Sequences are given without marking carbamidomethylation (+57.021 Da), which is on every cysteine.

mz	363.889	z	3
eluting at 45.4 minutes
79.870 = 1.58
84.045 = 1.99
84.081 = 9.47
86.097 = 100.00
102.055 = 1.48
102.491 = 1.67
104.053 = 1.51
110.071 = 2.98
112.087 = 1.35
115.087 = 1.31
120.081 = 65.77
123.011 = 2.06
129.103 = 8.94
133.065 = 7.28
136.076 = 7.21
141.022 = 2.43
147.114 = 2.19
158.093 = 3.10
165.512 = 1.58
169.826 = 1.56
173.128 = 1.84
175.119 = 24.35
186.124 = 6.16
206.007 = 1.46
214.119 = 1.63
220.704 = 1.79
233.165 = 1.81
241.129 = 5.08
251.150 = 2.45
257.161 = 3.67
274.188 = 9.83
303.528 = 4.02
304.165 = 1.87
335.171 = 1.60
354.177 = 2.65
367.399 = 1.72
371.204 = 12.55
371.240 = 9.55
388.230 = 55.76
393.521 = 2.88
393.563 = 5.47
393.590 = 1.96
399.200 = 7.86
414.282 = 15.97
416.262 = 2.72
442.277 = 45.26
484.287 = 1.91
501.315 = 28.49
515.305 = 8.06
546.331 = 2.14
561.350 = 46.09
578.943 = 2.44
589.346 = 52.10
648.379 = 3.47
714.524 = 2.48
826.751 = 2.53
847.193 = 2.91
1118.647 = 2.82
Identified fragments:
- 175.12: y1
- 274.19: y2
- 388.23: y3
- 501.32: y4
- 648.38: y5
- 371.24: b3
- 186.12: b3²⁺
- 442.28: b4
- 589.35: b5
- 158.09: y1-NH3
- 257.16: y2-NH3
- 371.20: y3-NH3
- 484.29: y4-NH3
- 241.13: b2-NH3
- 414.28: a4
- 561.35: a5
- 214.12: int NV
- 86.10: immonium L/I
- 112.09: immonium R-NH3
- 120.08: immonium F
Hits: {"TRLAFLNVR": "99%"}
Explained intensity: 80%; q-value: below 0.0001

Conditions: Organism of origin: Schistosoma mansoni. Proteins were subjected to digestion with trypsin.